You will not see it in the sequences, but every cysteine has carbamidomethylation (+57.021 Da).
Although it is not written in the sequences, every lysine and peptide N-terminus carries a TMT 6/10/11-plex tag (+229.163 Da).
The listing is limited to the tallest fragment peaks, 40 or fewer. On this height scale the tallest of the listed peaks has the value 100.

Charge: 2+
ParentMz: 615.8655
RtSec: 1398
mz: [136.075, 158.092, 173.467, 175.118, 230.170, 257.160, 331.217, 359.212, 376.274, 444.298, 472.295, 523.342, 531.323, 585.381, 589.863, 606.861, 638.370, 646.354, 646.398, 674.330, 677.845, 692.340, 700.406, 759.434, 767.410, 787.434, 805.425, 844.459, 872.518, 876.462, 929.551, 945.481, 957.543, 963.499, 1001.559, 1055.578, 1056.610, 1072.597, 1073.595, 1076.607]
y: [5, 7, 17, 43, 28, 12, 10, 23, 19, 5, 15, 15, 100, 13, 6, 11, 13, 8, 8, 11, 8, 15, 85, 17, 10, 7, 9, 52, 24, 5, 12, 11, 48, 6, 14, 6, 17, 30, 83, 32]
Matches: {"ELLDSGLVR": "high, 99%"}
PTMs: only the fixed ones | Mass error: -1.5 ppm | Matched intensity: 62% | Cleavages seen: 8 of 8 | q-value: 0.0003 | Protein match: Uncharacterized protein (CTHT_0049630, G0SBB5) | Location: 485-493 | Protein's organism: Chaetomium thermophilum | Measured neutral mass: 1229.716 Da | Residues whose order the peaks leave open: none
Peak identities: 531.32: y5, 700.41: b4, 844.46: b6, 957.54: b7, 175.12: y1, 230.17: cleaved tag, 872.52: y8, 359.21: b1, 1056.61: b8, 759.43: y7, 472.30: b2, 585.38: b3, 929.55: a7, 257.16: y2-NH3, 606.86: p-H2O 2+, 331.22: a1, 646.35: y6, 787.43: b5, 158.09: y1-NH3

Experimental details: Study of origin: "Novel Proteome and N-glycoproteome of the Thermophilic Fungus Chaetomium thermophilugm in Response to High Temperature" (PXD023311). In terms of species, the sample is from Thermochaetoides thermophila. The sample: strain: CGMCC 3.17990; material: mycelium; medium: CCM medium; time: 3 days growth; temperature: 30, 50 and 55 °C mixed in one TMT set; fraction: 17. enzyme=trypsin. Peptides were fragmented with HCD and the spectra were recorded on Q Exactive Plus.